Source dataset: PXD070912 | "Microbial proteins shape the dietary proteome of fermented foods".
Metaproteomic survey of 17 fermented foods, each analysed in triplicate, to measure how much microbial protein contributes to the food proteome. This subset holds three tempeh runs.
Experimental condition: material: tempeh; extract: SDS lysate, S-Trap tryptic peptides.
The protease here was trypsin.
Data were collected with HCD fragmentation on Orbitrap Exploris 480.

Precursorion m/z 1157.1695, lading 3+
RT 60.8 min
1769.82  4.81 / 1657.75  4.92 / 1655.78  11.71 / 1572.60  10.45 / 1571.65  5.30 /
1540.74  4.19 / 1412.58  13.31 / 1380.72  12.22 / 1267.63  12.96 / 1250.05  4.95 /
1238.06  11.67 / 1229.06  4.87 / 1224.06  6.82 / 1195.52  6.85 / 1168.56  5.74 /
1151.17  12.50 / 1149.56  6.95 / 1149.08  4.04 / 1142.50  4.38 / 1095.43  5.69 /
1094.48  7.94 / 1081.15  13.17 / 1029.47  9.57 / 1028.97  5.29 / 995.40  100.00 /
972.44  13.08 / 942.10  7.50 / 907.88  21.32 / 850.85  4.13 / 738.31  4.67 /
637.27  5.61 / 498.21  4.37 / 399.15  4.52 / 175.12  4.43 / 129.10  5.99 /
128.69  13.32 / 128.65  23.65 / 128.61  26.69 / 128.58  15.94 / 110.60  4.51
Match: [Acetyl]-ADTSGGDAVRPVVIC[Carbamidomethyl]DNKC[Carbamidomethyl]GC[Carbamidomethyl]TVPC[Carbamidomethyl]TGGSTC[Carbamidomethyl]R
How sure: 0.90
Also possible: nothing close
Elemental formula: C135H225N45O52S5
Monoisotopic mass: 3468.4949 Da
Precursor mass error: -2.4 ppm
Explained intensity: 68%
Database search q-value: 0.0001
Assigned peaks: [(175.12, "y1"), (399.15, "b4-H2O"), (498.21, "y9^2"), (637.27, "y6"), (738.31, "y7"), (850.85, "y15^2"), (907.88, "y16^2"), (972.44, "b10"), (995.40, "y9"), (1029.47, "b19^2"), (1081.15, "y30^3"), (1094.48, "y10"), (1151.17, "parent-H2O^3"), (1168.56, "b12"), (1195.52, "y11"), (1229.06, "b23-H2O^2"), (1238.06, "b23^2"), (1267.63, "b13"), (1380.72, "b14"), (1412.58, "y13"), (1540.74, "b15"), (1572.60, "y14"), (1655.78, "b16"), (1769.82, "b17")]